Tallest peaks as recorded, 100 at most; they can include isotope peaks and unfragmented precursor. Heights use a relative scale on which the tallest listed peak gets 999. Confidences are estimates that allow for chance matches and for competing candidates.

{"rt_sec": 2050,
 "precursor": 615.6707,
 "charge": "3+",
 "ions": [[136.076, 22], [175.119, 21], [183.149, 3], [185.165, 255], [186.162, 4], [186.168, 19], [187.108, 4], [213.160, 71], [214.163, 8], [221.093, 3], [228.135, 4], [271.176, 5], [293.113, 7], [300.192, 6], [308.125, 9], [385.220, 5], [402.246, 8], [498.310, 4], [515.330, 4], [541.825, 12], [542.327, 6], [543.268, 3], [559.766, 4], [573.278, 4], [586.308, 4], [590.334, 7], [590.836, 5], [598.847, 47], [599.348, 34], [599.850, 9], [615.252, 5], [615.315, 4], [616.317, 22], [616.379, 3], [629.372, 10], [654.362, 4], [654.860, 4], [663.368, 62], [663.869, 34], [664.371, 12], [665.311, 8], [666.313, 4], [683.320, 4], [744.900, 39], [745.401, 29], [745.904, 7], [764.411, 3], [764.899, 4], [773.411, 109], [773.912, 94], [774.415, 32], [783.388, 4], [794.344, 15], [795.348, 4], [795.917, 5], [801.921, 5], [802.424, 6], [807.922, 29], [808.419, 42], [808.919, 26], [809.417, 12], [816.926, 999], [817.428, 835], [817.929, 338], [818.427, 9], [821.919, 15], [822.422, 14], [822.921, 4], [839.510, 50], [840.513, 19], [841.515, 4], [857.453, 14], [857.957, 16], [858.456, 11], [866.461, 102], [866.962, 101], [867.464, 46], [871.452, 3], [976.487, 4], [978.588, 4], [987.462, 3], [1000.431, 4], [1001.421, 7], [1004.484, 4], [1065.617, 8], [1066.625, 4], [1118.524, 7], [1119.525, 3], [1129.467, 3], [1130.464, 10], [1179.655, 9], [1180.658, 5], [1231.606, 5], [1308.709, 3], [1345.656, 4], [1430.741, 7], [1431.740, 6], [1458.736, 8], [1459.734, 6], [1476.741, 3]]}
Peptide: LVSGYENSRPININLR [almost certain]
Elemental formula: C80H133N25O25 | Calculated monoisotopic mass: 1843.9904 Da | Precursor mass error: -0.1 ppm | Share of listed intensity explained: 94% | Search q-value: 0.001 | Order taken from the database: P10-I11, N14-L15
Marked peaks:
816.926: y14 2+
817.428: y14 2+ 13C
817.929: y14 2+ 13C2
185.165: a2
773.411: y13 2+
866.461: y15 2+
866.962: y15 2+ 13C
773.912: y13 2+ 13C
213.160: b2
663.368: y11 2+
839.510: y7
598.847: y10 2+
867.464: y15 2+ 13C2
808.419: y14-NH3 2+
744.900: y12 2+
663.869: y11 2+ 13C
599.348: y10 2+ 13C
774.415: y13 2+ 13C2
745.401: y12 2+ 13C
807.922: y14-H2O 2+
808.919: y14-NH3 2+ 13C
136.076: Y immonium
175.119: y1
186.168: a2 13C
840.513: y7 13C
857.957: y15-H2O 2+ 13C
857.453: y15-H2O 2+
664.371: y11 2+ 13C2
809.417: y14-NH3 2+ 13C2
541.825: y9 2+
858.456: y15-H2O 2+ 13C2
629.372: y5
818.427: y14 2+ 13C3
1179.655: y10-NH3
599.850: y10 2+ 13C2
308.125: internal SGY
1065.617: y9-NH3
214.163: b2 13C
402.246: y3
745.904: y12 2+ 13C2
293.113: internal YE
590.334: y10-NH3 2+
542.327: y9 2+ 13C
300.192: b3
590.836: y10-NH3 2+ 13C
385.220: y3-NH3
271.176: y2-NH3
1180.658: y10-NH3 13C
764.899: y13-NH3 2+
228.135: internal IN
515.330: y4
841.515: y7 13C2
654.860: y11-NH3 2+
654.362: y11-H2O 2+
1066.625: y9-NH3 13C
187.108: internal VS
498.310: y8 2+
978.588: y8-NH3
764.411: y13-H2O 2+
1308.709: y11-NH3
543.268: b10-H2O 2+
221.093: internal GY

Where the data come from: Proteolytic enzyme: trypsin. Analysis was carried out on Q Exactive.